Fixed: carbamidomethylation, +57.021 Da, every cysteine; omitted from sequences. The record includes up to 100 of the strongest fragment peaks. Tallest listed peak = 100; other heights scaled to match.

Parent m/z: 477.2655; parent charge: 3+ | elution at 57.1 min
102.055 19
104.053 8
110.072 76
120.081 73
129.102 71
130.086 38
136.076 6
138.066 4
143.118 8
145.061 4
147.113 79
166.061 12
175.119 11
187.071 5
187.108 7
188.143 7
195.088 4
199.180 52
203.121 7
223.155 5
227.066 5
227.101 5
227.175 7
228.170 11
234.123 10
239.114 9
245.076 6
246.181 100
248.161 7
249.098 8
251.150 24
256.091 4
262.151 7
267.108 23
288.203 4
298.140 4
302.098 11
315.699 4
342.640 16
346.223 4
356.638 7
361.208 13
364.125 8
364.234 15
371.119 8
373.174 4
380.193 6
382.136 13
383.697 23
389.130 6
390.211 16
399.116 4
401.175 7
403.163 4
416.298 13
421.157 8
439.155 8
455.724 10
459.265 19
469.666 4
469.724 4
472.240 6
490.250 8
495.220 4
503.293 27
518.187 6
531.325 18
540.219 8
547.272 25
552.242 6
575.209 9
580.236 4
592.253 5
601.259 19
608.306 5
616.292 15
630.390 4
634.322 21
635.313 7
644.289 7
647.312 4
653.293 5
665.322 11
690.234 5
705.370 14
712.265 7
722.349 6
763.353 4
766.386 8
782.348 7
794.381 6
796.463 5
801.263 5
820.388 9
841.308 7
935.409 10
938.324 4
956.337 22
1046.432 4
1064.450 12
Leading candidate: KKIEPEAMLQSR - 0.90
Bonds covered: 7 of 11; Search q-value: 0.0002; Protein match: Band 4.1-like protein 1 (Epb41l1, Q9Z2H5); Observed mass: 1428.775 Da
Fragment assignments: b2++ at 129.102, y4 at 503.293, imm. E at 102.055, y3 at 390.211, y6 at 705.370, y1 at 175.119, imm. M at 104.053, y2 at 262.151, b7 at 796.463

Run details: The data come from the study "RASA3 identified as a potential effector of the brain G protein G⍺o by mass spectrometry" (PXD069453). In terms of species, the sample is from Mus musculus. The sample: material: whole brain lysate immunoprecipitate; treatment: anti-Gαo IP, GDP; dose: 100 µM nucleotide; extract: gel plug in-gel tryptic digest. Digestion protease: trypsin. Setup: Q Exactive Plus, HCD.